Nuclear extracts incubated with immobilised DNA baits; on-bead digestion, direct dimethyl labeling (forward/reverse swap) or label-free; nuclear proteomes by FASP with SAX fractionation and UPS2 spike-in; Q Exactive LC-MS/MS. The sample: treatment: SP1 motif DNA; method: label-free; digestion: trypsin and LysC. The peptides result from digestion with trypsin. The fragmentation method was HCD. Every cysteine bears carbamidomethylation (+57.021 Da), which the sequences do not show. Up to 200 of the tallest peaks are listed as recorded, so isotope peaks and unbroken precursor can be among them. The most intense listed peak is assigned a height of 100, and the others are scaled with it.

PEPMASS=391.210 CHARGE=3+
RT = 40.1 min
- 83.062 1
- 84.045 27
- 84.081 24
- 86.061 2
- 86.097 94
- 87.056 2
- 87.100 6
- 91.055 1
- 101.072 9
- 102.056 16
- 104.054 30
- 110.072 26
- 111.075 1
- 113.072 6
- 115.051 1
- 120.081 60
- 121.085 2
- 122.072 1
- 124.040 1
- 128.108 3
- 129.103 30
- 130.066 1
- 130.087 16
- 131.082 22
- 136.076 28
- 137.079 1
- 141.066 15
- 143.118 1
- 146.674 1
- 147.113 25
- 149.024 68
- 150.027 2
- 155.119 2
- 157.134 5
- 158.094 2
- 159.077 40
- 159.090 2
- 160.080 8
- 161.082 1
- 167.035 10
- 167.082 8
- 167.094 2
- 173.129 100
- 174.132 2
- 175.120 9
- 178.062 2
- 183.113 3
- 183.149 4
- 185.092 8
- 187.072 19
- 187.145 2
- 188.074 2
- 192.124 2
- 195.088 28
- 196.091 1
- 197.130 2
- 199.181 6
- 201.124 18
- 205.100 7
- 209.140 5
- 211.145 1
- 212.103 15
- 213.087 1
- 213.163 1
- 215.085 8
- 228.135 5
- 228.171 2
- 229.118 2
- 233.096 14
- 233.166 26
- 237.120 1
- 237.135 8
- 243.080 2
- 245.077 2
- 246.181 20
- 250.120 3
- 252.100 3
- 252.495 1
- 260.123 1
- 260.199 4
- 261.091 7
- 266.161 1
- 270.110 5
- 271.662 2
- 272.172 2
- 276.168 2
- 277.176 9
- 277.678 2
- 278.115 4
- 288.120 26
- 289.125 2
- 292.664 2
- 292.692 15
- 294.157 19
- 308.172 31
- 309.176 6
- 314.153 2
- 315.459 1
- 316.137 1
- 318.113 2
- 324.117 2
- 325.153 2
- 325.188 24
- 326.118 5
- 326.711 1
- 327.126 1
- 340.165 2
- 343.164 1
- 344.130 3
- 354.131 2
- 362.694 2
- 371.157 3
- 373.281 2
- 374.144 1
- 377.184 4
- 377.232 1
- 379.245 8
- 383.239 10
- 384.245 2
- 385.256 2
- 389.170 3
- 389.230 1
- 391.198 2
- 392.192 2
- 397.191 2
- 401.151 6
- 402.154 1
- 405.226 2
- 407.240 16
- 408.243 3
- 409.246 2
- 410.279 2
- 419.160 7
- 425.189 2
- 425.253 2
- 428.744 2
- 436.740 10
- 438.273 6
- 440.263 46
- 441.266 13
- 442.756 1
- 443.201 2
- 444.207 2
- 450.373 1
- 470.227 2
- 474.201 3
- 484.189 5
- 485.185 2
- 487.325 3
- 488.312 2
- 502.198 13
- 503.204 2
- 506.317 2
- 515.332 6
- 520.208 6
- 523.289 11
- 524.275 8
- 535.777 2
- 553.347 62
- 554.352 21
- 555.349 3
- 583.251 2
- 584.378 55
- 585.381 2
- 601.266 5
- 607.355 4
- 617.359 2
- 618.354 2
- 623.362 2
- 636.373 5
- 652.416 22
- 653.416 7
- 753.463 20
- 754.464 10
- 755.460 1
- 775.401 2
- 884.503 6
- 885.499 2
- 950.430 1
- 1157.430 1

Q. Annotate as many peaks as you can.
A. y1 147.11 | y2 246.18 | y3 383.24 | y3^2 192.12 | y4 440.26 | y5 553.35 | y5^2 277.18 | y6 652.42 | y6^2 326.71 | y7 753.46 | y7^2 377.23 | y8 884.50 | y8^2 442.76 | b2 159.08 | b3 288.12 | b4 419.16 | b5 520.21 | y1-H2O 129.10 | y1-NH3 130.09 | y2-H2O 228.17 | b2-H2O 141.07 | b3-H2O 270.11 | b4-H2O 401.15 | b5-H2O 502.20 | b6-H2O 601.27 | a2 131.08 | a3 260.12 | internal GHV 294.16 | internal LGH 308.17 | internal GEM 318.11 | internal VLGH 407.24 | immonium E-H2O 84.05 | immonium K-NH3 84.08 | immonium L/I 86.10 | immonium E 102.06 | immonium M 104.05 | immonium H 110.07 | immonium L/I 13C 87.10 | immonium H 13C 111.08 | b2 13C 160.08 | b2 13C2 161.08 | y5^2 13C 277.68 | b3 13C 289.13 | internal LGH 13C 309.18 | y3 13C 384.25 | b4-H2O 13C 402.15 | internal VLGH 13C 408.24 | y4 13C 441.27 | b5-H2O 13C 503.20 | y5 13C 554.35 | y6 13C 653.42 | y7 13C 754.46 | y8 13C 885.50

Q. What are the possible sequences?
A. TGEMTVLGHVK
Reliability: 99%

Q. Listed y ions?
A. y1, y2, y3, y4, y5, y6, y7 and y8.